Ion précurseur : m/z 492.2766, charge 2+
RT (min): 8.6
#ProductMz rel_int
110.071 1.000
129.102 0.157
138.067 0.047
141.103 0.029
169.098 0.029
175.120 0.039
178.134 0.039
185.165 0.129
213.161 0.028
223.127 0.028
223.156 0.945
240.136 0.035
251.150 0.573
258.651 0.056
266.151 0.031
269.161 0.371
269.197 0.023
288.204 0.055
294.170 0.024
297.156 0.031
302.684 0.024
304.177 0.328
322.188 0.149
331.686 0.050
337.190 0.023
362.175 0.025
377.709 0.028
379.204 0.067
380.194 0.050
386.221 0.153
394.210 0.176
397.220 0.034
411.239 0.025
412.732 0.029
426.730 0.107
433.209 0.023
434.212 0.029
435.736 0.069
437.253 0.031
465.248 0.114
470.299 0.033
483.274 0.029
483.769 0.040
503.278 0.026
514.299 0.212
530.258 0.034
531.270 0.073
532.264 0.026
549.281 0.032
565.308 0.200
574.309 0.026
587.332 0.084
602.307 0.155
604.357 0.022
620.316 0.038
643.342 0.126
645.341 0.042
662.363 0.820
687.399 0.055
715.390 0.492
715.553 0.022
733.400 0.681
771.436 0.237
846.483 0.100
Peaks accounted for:
mz,ion
110.071,imm H
141.103,int AP-CO
169.098,int AP
223.156,a2
251.150,b2
258.651,b5²⁺
266.151,int APP
269.161,y2
294.170,b6²⁺
297.156,int PAQ
304.177,b3-H2O
322.188,b3
331.686,y6²⁺
337.190,int APPA
380.194,y3-NH3
394.210,int PPAQ
397.220,y3
426.730,b8²⁺
483.274,precursor-H2O²⁺
531.270,int PPAQH
565.308,y5
587.332,b6
645.341,y6-NH3
662.363,y6
687.399,a7
715.390,b7
733.400,y7
846.483,y8
Match: HIAPPAQHL
Match confidence: 99%
Molecular formula: C45H70N14O11 | Calculated monoisotopic mass: 982.5348 Da | Precursor mass error: +3.9 ppm | Matched intensity: 75% | Bond coverage: 8 of 8 | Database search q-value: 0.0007 | Termini: one end was not made by the enzyme

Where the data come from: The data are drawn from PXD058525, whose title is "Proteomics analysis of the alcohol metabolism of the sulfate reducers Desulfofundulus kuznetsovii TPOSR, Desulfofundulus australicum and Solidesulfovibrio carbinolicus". Mid-exponential cells pelleted, sonicated, reduced (DTT), urea-denatured, acrylamide-alkylated, protein aggregation capture on magnetic beads, on-bead trypsin digestion, C8 cleanup; label-free nLC-MS/MS on Orbitrap Exploris 480. The sample: organism: Desulfofundulus kuznetsovii; strain: TPOSR; material: cells; genotype: wild type; treatment: electron donor: butanol; dose: 5 mM; medium: sulfate basal medium with cobalt and vitamin B12; time: mid-exponential phase; setting: 55 °C. Proteolysis: trypsin. Spectra were acquired by HCD fragmentation; the instrument was Orbitrap Exploris 480.